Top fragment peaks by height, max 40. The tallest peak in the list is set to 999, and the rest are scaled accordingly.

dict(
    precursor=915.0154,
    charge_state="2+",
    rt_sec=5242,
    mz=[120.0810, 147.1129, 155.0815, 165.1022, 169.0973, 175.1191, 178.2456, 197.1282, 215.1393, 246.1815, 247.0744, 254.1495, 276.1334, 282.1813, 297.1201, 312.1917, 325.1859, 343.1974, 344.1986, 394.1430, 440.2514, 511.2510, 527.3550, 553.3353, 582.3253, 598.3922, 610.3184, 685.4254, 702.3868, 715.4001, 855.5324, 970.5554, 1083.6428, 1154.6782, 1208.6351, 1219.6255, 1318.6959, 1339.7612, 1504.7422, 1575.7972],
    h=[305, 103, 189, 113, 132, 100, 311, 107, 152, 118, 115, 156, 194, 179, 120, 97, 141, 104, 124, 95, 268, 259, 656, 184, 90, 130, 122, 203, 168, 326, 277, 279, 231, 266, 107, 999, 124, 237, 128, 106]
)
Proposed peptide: ITFQGQALN(+0.98)GLSAPAIVK 99%
Mods: deamidation on N9 | Intensity explained: 41% | Bond coverage: 11 of 17 | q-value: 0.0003 | From protein: Amino acid/amide ABC transporter ATP-binding protein 2, HAAT family (Moth_2498, Q2RFK9) | Protein positions: 59-76
Explained peaks:
- 120.08: Imm-F
- 147.11: y1
- 197.13: b2-H2O
- 215.14: b2
- 246.18: y2
- 282.18: internal PAI
- 344.20: b3-H2O
- 527.36: y5
- 598.39: y6
- 685.43: y7
- 855.53: y9
- 970.56: y10
- 1083.64: y11
- 1154.68: y12
- 1339.76: y14

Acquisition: Sample from Moorella thermoacetica ATCC 39073. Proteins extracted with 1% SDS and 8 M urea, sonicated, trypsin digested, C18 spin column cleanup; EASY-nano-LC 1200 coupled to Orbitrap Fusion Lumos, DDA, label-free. Sample details: strain: ATCC 39073. Digestion enzyme: trypsin. Acquisition: HCD on Orbitrap Fusion Lumos.